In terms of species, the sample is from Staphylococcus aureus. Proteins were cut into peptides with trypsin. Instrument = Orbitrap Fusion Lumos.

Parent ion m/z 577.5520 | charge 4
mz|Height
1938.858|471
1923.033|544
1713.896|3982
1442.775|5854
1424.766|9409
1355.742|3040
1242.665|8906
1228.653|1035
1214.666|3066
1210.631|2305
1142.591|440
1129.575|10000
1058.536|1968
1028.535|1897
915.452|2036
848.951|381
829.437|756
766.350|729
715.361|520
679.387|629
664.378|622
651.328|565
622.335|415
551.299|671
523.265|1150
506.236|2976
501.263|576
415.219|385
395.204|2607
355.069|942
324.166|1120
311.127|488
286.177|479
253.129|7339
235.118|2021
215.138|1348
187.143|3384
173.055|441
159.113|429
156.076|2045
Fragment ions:
- 156.076: y1
- 173.055: DG internal
- 187.143: a2
- 215.138: b2
- 235.118: y2-H2O
- 253.129: y2
- 286.177: b3
- 324.166: y3
- 395.204: y4
- 415.219: b4
- 501.263: b9(2+)
- 506.236: y5-NH3
- 523.265: y5
- 651.328: y7
- 766.350: y8
- 1058.536: b10
- 1129.575: b11
- 1214.666: a12
- 1242.665: b12
- 1355.742: b13
- 1424.766: b14-H2O
- 1442.775: b14
- 1713.896: b17
Candidate: TIAEIAHQHGAIISVDGAQAAPH
Posterior probability: 0.99
Mods: none; Precursor mass error: +0.9 ppm; Intensity explained: 83%; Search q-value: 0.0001; Specificity: one end was not made by the enzyme